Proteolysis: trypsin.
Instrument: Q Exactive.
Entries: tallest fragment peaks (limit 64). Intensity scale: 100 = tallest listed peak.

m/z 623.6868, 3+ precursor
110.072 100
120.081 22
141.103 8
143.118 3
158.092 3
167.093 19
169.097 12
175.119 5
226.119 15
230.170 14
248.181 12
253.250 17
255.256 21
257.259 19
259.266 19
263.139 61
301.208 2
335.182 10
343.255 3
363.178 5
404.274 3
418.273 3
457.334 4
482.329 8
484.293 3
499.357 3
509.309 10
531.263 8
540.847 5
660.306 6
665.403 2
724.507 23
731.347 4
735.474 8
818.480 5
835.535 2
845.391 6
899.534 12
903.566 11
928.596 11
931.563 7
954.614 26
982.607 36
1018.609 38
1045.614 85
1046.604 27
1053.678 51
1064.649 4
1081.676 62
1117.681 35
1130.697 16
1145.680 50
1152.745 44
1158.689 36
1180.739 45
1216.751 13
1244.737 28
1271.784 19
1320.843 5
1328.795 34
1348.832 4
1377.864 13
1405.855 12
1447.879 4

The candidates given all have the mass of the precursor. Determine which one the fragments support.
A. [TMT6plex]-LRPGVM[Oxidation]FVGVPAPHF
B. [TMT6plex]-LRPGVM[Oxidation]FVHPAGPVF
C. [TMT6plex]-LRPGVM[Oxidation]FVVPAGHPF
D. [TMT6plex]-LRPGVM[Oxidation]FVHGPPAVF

C, [TMT6plex]-LRPGVM[Oxidation]FVVPAGHPF.

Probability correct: 90%
Runners-up: [TMT6plex]-LRP[Oxidation]GVMFVVPAGHPF (10%)
Fragment matches for the leading candidate: 110.072 immonium H; 1081.676 b8-CH4SO; 263.139 y2; 1145.680 b8; 1180.739 b9-CH4SO; 1018.609 a7; 982.607 b7-CH4SO; 1117.681 a8; 1244.737 b9; 1046.604 b7; 120.081 immonium F; 226.119 internal PAG; 230.170 cleaved tag; 1216.751 a9; 1405.855 b12-CH4SO; 899.534 b6; 735.474 b5-NH3; 482.329 b2-NH3; 363.178 internal PAGH; 1348.832 b11-CH4SO; 499.357 b2; 343.255 b1; 835.535 b6-CH4SO